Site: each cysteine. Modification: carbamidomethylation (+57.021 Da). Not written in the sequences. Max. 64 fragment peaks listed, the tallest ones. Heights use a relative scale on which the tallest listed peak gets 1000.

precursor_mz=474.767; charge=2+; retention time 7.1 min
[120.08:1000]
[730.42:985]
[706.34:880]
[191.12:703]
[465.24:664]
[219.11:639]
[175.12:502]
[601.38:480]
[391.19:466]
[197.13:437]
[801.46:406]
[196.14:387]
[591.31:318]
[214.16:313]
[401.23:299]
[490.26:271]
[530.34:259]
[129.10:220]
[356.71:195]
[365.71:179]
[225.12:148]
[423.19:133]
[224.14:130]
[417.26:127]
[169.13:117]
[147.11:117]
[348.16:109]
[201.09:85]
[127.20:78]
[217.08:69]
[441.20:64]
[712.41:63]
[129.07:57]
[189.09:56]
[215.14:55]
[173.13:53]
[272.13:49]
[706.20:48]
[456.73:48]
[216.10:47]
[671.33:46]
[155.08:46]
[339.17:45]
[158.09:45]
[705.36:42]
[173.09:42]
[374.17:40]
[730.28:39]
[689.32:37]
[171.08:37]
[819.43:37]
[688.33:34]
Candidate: FAEALNKR (99%)
Formula: C42H69N13O12 | Theoretical neutral mass: 947.5189 Da | Explained intensity: 52% | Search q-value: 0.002 | Residues the ladder does not order: N6-K7
Marked peaks: 120.08 is immonium F; 158.09 is y1-NH3; 173.09 is internal-AE-CO; 175.12 is y1; 191.12 is a2; 201.09 is internal-AE; 219.11 is b2; 272.13 is internal-AEA; 348.16 is b3; 356.71 is y6-H2O++; 365.71 is y6++; 401.23 is y7++; 417.26 is y3; 530.34 is y4; 601.38 is y5; 712.41 is y6-H2O; 730.42 is y6; 801.46 is y7

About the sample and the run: Derived from Stylophora pistillata. Sample conditions: material: whole body tissue; treatment: seawater pCO2 ~480 ppm (control); time: 62 days; medium: seawater at 28 C; method: Q Exactive HF, label-free. The proteins underwent trypsin digestion. Fragmentation was done with HCD.